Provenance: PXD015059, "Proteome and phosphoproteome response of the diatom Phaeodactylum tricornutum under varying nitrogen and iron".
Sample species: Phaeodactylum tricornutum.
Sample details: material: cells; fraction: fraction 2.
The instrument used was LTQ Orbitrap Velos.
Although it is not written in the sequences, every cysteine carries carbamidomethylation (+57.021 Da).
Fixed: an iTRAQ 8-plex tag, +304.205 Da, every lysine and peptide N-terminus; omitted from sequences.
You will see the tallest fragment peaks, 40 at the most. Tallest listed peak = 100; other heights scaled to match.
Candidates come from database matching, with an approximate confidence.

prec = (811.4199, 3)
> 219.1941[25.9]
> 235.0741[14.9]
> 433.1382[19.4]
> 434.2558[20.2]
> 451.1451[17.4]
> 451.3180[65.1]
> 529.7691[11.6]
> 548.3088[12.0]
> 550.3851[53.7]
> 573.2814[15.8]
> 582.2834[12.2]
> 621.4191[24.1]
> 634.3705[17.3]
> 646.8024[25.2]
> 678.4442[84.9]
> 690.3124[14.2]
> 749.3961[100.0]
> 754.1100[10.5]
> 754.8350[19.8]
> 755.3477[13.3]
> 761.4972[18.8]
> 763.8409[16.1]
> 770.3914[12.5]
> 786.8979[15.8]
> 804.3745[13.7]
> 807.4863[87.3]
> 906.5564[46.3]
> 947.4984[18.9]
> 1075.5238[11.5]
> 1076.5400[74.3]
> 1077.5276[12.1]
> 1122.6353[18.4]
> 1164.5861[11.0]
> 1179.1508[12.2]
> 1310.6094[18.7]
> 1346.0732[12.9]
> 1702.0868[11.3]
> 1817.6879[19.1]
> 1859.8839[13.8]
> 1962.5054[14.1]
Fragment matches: 749.40 = b4, 807.49 = y5, 678.44 = y4, 1076.54 = b7, 451.32 = y1, 550.39 = y2, 906.56 = y6, 621.42 = y3, 434.26 = b1, 947.50 = b6, 1310.61 = b9, 1122.64 = y8, 451.15 = int ESM[Oxidation]S, 634.37 = b3, 235.07 = int SM[Oxidation], 1077.53 = b7 13C
Call: ESLDPTESM[Oxidation]SEVEGAVK (prob. 99%)
Mods: oxidation on M9; Explained intensity: 65%